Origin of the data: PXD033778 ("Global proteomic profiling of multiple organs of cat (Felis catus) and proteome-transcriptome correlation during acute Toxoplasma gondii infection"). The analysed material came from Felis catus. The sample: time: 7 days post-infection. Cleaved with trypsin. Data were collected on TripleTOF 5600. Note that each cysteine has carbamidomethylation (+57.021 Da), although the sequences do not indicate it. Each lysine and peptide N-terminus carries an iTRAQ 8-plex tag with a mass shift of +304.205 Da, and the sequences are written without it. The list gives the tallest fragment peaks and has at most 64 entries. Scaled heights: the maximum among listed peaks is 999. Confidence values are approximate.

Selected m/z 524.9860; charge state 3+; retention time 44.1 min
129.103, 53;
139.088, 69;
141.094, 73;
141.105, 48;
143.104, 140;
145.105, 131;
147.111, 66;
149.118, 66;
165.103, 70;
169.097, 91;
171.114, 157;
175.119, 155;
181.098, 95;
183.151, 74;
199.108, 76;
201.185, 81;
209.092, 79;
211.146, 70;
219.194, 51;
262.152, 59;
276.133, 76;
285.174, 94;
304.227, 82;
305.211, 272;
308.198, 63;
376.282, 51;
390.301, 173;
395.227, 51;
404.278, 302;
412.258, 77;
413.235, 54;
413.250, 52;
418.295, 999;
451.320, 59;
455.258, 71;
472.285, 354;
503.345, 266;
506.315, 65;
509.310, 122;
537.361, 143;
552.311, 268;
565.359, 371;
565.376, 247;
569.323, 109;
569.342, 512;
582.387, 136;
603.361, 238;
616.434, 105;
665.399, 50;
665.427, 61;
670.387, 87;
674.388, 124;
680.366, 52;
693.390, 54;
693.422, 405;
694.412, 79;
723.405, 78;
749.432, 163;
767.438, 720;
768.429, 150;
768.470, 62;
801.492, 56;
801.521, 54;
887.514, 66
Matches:
1. LFQLPTPPLSR | very high, 99%
PTMs: only the fixed ones; Chemical formula: C67[13C]7H121N18[15N]O18; Precursor mass error: +1.2 ppm; Cleavages seen: 9 of 10; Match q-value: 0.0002; Organism: Felis catus; Precursor neutral mass: 1571.936 Da; Order taken from the database: P8-L9
Annotation:
175.119,y1
262.152,y2
472.285,y4
569.342,y5
285.174,y5++
670.387,y6
767.438,y7
418.295,b1
565.359,b2
693.422,b3
455.258,y4-NH3
552.311,y5-NH3
749.432,y7-H2O
569.323,y10-H2O++
390.301,a1
537.361,a2
665.427,a3
171.114,internal-PT-CO
181.098,internal-PT-H2O
183.151,internal-LP-CO
199.108,internal-PT
211.146,internal-LP
276.133,internal-FQ
308.198,internal-PPL
395.227,internal-PPLS
305.211,whole tag